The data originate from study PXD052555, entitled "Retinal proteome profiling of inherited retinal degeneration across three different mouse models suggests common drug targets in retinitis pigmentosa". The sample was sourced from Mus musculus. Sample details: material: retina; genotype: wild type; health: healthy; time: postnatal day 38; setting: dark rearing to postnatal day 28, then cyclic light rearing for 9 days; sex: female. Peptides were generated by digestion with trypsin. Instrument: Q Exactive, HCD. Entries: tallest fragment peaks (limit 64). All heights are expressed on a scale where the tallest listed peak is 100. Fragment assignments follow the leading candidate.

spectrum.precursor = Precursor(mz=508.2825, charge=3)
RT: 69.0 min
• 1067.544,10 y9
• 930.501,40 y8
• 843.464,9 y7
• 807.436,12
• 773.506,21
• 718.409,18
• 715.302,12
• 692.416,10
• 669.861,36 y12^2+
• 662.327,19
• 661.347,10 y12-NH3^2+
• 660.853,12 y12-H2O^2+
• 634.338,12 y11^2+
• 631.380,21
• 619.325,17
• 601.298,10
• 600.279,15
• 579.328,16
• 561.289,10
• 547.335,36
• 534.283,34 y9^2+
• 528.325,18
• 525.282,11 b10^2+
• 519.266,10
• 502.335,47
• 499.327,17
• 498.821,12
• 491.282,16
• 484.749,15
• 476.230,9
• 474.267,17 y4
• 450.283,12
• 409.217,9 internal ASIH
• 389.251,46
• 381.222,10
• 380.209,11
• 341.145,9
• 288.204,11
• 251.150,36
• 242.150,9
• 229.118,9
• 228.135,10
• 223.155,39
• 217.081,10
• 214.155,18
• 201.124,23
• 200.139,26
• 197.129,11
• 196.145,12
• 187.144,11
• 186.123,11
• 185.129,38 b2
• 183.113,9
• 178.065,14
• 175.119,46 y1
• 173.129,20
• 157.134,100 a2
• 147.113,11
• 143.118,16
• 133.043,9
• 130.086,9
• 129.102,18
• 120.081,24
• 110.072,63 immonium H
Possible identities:
1. ALASIHSQLQGLER, probability 0.99
Modifications: none; Molecular formula: C65H111N21O21; Precursor error: -0.4 ppm; Intensity explained: 35%; Protein match: Protein tweety homolog 1 (Ttyh1, Q9D3A9); Protein's organism: Mus musculus; Precursor neutral mass: 1521.826 Da; Residues whose order the peaks leave open: A1-L2, S4-I5, Q8-Q10, G11-E13
Probably mixed in: HIFSDDSSELTIR (3+), giving 251.150 = b2 | 288.204 = y2 | 389.251 = y3 | 502.335 = y4 | 600.279 = b5 | 631.380 = y5 | 715.302 = b6 | 718.409 = y6